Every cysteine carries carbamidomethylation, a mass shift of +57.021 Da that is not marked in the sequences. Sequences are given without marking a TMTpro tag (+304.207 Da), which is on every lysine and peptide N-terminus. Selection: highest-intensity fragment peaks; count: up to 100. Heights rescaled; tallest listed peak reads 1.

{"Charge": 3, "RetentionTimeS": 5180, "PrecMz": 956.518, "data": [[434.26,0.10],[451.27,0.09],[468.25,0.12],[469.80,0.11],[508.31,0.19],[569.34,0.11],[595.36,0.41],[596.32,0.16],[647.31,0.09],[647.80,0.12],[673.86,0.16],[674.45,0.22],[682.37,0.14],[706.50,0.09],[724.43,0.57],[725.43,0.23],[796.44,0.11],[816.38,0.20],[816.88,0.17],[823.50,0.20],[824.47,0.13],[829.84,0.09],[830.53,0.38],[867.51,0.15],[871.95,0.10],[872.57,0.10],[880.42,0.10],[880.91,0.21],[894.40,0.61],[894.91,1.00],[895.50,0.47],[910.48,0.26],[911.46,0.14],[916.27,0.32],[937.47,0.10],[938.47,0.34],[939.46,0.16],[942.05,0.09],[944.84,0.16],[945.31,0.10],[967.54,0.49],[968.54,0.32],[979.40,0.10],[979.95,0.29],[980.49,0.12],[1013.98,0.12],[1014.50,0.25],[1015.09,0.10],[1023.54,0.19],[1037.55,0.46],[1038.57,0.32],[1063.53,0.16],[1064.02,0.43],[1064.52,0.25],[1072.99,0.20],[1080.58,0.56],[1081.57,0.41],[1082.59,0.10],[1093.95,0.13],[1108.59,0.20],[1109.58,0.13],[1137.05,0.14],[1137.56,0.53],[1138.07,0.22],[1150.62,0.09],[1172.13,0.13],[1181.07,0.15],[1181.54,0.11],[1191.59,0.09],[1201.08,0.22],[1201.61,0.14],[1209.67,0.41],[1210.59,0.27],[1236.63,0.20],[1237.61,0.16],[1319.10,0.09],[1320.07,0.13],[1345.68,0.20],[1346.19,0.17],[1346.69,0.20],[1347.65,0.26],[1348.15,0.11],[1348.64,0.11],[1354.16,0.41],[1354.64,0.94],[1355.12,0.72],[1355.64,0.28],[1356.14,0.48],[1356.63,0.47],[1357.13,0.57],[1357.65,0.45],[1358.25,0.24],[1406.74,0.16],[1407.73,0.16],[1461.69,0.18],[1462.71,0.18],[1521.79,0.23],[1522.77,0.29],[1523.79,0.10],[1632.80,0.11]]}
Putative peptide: YTINAAVAQGIDHELGSVESGK
Posterior probability: 99%
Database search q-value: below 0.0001 | Organism: Streptomyces formicae | Neutral mass: 2866.532 Da | Order not shown by the fragments: G10-I11
Annotated peaks:
m/z 894.91: b14^2
m/z 724.43: y4
m/z 1080.58: y8
m/z 1137.56: b19^2
m/z 967.54: y7
m/z 1037.55: b7
m/z 1209.67: y9
m/z 1081.57: y8 13C
m/z 595.36: y3
m/z 938.47: b6
m/z 916.27: y15^2
m/z 968.54: y7 13C
m/z 1038.57: b7 13C
m/z 1210.59: y9 13C
m/z 910.48: y6
m/z 725.43: y4 13C
m/z 1521.79: b12
m/z 880.91: y14^2
m/z 1108.59: b8
m/z 1346.69: y10
m/z 823.50: y5
m/z 816.38: y13^2
m/z 1236.63: b9
m/z 508.31: y2
m/z 1461.69: y11
m/z 1462.71: y11 13C
m/z 1407.73: b11 13C
m/z 1063.53: b18-H2O^2 or y8-NH3
m/z 1237.61: b9 13C
m/z 596.32: y3 13C
m/z 939.46: b6 13C
m/z 1406.74: b11
m/z 673.86: y10^2
m/z 867.51: b5
m/z 1181.07: b20^2
m/z 911.46: y6 13C
m/z 682.37: b3
m/z 1109.58: b8 13C
m/z 824.47: y5 13C
m/z 468.25: b1
m/z 569.34: b2
m/z 796.44: b4
m/z 434.26: y1-NH3 or b5^2
m/z 1191.59: y9-H2O or y21-H2O^2
m/z 451.27: y1
m/z 829.84: b13^2

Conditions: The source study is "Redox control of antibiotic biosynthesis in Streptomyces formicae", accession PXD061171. The sample was obtained from Streptomyces formicae. Experimental condition: material: whole-cell biomass; medium: SFM agar; time: 5 days growth. Protease: trypsin. Which instrument and fragmentation? Orbitrap Eclipse and CID. The fragment scans are low resolution (about ±0.5 m/z).